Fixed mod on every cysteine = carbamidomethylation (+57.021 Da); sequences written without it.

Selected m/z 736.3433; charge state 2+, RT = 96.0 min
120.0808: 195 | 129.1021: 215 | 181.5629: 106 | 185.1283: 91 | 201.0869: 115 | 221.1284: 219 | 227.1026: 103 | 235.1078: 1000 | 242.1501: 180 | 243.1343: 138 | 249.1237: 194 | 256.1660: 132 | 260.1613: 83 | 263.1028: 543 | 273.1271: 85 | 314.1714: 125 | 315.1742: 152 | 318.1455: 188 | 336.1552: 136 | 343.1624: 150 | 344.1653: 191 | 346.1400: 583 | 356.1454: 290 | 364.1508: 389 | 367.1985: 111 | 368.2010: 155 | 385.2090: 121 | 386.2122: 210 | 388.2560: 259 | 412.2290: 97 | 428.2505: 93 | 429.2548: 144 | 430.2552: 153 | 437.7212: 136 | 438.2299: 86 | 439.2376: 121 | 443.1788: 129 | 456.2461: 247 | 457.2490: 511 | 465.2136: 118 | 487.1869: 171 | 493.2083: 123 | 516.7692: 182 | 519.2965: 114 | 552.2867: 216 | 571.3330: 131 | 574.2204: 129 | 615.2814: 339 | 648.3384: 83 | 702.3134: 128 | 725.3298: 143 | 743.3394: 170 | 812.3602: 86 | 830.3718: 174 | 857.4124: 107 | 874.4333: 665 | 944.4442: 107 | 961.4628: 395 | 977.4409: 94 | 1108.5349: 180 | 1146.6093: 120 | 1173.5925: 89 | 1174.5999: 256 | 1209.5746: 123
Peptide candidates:
- DFTFSPEEMKQL | 99%
Formula: C66H98N14O22S
Monoisotopic mass: 1470.6701 Da
Intensity explained: 57%
Bonds covered: 8 of 11
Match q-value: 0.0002
From protein: Aldo-keto reductase family 1 member A1 (AKR1A1, P14550)
Protein's organism: Homo sapiens
Order not fixed by the main ion series: D1-F2, P6-E7, Q11-L12
Annotation:
y2: 260.1613
y3: 388.2560
y4: 519.2965
y5: 648.3384
y7: 874.4333
y7++: 437.7212
y8: 961.4628
y9: 1108.5349
y10: 1209.5746
b2: 263.1028
b3: 364.1508
y2-H2O: 242.1501
y2-NH3: 243.1343
y7-NH3: 857.4124
y8-NH3: 944.4442
b3-H2O: 346.1400
b4-H2O: 493.2083
a2: 235.1078
a3: 336.1552
FT-CO internal: 221.1284
PE internal: 227.1026
FT internal: 249.1237
PEE internal: 356.1454
SPEE internal: 443.1788
PEEM internal: 487.1869
PEEMK internal: 615.2814
PEEMKQ internal: 743.3394
immonium F: 120.0808

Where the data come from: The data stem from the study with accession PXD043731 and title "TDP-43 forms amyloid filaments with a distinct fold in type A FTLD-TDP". The sample originates from Homo sapiens. Peptides were produced with chymotrypsin as the protease. Acquisition details: instrument Orbitrap Eclipse, fragmentation HCD.